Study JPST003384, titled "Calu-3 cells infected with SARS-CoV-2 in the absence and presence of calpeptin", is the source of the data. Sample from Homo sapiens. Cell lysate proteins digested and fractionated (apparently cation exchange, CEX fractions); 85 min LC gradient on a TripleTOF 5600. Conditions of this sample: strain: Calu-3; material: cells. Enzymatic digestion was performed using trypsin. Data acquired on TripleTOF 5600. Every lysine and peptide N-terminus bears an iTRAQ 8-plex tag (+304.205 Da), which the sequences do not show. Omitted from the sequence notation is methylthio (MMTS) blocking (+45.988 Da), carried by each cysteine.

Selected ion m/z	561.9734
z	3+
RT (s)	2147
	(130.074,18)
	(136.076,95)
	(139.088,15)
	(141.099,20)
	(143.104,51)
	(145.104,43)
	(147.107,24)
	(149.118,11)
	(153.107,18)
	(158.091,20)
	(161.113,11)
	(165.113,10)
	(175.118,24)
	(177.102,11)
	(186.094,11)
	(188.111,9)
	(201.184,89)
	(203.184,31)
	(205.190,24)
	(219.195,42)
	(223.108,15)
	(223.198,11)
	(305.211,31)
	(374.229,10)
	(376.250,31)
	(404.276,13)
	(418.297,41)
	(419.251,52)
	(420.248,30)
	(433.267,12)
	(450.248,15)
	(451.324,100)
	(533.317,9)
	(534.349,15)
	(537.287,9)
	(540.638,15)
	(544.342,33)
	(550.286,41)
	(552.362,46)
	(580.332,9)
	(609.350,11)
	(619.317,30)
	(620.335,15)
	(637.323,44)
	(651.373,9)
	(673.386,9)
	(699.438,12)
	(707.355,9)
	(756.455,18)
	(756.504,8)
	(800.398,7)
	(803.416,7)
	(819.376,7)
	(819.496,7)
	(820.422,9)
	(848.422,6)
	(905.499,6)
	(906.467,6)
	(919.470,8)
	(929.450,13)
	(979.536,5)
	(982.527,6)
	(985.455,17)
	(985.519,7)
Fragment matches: {"y1 +K": 451.324, "y2 +T": 552.362, "y3 +F": 699.438, "y4 +G": 756.455, "b1 +N": 419.251, "b2 +M": 550.286, "b3 +S": 637.323, "b4 +Y": 800.398, "b6 +QG": 985.455, "y2-18": 534.349, "b3-18": 619.317, "immonium Y": 136.076, "tag ion": 305.211}
Ranking:
  NMSYQGFTK [confident]
Mods: only the fixed ones
Precursor mass error: +4.3 ppm
Intensity explained: 36%
Backbone bonds with an ion: 8 of 8
From protein: Leucine--tRNA ligase, cytoplasmic (LARS1, Q9P2J5)
Position in protein: 333-341
Observed mass: 1682.898 Da
Residues whose order the peaks leave open: none